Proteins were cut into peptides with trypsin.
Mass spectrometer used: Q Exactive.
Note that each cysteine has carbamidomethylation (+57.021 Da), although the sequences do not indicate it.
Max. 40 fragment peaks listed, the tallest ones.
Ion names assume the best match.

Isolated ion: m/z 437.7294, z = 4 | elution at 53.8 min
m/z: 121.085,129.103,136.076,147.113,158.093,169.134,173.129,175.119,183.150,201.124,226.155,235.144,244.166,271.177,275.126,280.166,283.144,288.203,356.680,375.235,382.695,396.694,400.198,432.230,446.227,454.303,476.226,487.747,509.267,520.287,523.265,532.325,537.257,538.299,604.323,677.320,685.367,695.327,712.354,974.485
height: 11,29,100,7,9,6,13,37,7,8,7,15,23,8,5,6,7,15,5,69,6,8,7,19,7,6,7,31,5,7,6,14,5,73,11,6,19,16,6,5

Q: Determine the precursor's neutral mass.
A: (m/z − 1.00728) × 4 = 1746.888 Da.

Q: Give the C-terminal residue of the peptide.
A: Arginine, R.

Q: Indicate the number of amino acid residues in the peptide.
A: 15 residues.

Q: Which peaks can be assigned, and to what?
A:
136.076 imm. Y
158.093 y1-NH3
173.129 int. VT-CO
175.119 y1
201.124 int. VT
235.144 a2
271.177 y2-NH3
275.126 int. HH
288.203 y2
375.235 y3
396.694 b7^2+
400.198 b3
446.227 b8^2+
487.747 b9-H2O^2+
520.287 y4-H2O
523.265 b10-H2O^2+
537.257 b4
538.299 y4
677.320 b6-H2O
685.367 y5
695.327 b6
974.485 b9-H2O

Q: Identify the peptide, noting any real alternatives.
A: VYHHTGPVTAFYSLR
Posterior probability: 99%

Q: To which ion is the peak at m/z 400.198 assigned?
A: Peak m/z 400.198 -> b3: the first 3 residues (VYH), charge 1+.

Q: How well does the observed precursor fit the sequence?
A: Calc. m/z 437.7283, error +2.5 ppm.

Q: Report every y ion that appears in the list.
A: y1, y2, y3, y4 and y5.

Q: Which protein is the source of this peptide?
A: Alanine--glyoxylate aminotransferase (A0A8C4I0Z6), residues 286 to 300 (not unique: other genes encoding it, 4).